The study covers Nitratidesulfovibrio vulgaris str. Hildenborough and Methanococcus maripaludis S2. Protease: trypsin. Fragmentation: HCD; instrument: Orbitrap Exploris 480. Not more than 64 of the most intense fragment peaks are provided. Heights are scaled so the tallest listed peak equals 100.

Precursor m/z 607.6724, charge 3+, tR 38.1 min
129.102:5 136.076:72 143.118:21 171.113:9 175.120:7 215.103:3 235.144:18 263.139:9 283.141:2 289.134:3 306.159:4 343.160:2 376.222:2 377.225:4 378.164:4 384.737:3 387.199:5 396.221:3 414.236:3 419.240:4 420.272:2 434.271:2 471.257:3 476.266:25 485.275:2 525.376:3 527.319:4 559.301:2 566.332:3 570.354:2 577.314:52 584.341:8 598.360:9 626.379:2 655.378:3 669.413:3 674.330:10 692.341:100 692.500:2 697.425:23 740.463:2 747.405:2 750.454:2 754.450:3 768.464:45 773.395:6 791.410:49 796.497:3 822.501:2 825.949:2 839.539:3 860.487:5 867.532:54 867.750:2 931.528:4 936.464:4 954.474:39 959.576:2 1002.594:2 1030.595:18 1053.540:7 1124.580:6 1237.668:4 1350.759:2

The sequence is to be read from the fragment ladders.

Given a precursor m/z of 607.6724 and a charge of 3+, the neutral mass equals 1819.995 Da.

y ladder, starting at 19.018 for water plus a proton, read from the C-terminus:
y1 175.120: +156.102 = R
y2 306.159: +131.039 = M
y3 419.240: +113.081 = L/I
y4 476.266: +57.026 = G
y5 577.314: +101.048 = T
y6 692.341: +115.027 = D
y7 791.410: +99.069 = V
y8 954.474: +163.064 = Y
y9 1053.540: +99.066 = V
y10 1124.580: +71.040 = A
y11 1237.668: +113.088 = L/I
y12 1350.759: +113.091 = L/I
From the final y ion to the full peptide (MH+): 470.24 = a stretch that the mass alone does not identify

b ladder, starting at 1.007 for a proton, read from the N-terminus:
b2 171.113: +170.106 = perhaps A + V, or G + L/I (order unknown)
b4 343.160: +172.047 = perhaps D + G (order unknown)
b5 471.257: +128.097 = K
b6 584.341: +113.084 = L/I
b7 697.425: +113.084 = L/I
b8 768.464: +71.039 = A
b9 867.532: +99.068 = V
b10 1030.595: +163.063 = Y

Putting the steps together: <170.106><172.047>KLLAVYVDTGLMR. This is not a full sequence. I and L are not distinguished.

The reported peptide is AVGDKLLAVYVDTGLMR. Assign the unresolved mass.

Gap 170.106 -> AV (170.106)
Gap 172.047 -> GD (172.048)
Its calculated mass is 1819.987 Da, and the precursor gives 1819.995.

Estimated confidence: 99%
Peak identities:
136.08 → immonium Y
143.12 → a2
171.11 → b2
175.12 → y1
215.10 → internal-VD
235.14 → internal-VY-28
263.14 → internal-VY
289.13 → y2-17
306.16 → y2
343.16 → b4
376.22 → b8-17^2
378.16 → internal-YVD
384.74 → b8^2
387.20 → y7-18^2
414.24 → internal-GDKL
419.24 → y3
434.27 → b9^2
471.26 → b5
476.27 → y4
559.30 → y5-18
566.33 → b6-18
577.31 → y5
584.34 → b6
674.33 → y6-18
692.34 → y6
697.43 → b7
740.46 → a8
750.45 → b8-18
768.46 → b8
773.40 → y7-18
791.41 → y7
825.95 → y15^2
839.54 → a9
867.53 → b9
936.46 → y8-18
954.47 → y8
1002.59 → a10
1030.60 → b10
1053.54 → y9
1124.58 → y10
1237.67 → y11
1350.76 → y12